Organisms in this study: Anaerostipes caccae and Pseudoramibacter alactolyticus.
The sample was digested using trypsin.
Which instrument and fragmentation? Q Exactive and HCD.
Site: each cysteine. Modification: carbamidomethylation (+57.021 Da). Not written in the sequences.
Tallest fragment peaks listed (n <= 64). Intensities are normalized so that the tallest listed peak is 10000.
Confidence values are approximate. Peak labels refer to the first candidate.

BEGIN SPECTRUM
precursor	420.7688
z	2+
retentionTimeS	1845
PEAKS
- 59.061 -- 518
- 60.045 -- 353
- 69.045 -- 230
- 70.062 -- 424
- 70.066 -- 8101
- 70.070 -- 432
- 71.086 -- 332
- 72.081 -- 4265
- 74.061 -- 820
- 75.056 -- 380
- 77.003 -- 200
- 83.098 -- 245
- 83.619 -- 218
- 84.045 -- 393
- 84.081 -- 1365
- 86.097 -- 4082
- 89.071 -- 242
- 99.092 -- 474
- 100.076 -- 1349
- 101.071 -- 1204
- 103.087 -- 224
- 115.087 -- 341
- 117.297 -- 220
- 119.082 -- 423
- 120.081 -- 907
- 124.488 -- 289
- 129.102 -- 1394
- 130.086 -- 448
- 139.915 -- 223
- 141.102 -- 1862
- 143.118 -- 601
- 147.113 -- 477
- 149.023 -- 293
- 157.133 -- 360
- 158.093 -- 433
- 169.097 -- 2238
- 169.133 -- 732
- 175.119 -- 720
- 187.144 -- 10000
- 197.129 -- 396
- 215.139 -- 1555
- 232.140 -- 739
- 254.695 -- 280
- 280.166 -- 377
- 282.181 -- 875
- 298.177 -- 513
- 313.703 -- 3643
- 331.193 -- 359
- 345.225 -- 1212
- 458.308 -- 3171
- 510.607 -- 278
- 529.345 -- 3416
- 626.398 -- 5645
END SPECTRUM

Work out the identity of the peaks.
{"y1 +R": 175.119, "y2 +G": 232.140, "y3 +L": 345.225, "y4 +L": 458.308, "y5 +A": 529.345, "y6 +P": 626.398, "y6^2": 313.703, "b2 +TL": 215.139, "y1-NH3": 158.093, "b2-H2O": 197.129, "a1": 74.061, "a2": 187.144, "int(PA-CO)": 141.102, "int(PA)": 169.097, "int(LPA)": 282.181, "imm P": 70.066, "imm L/I": 86.097}

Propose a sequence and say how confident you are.
TLPALLGR - confident, 99%

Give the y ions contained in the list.
y1, y2, y3, y4, y5 and y6.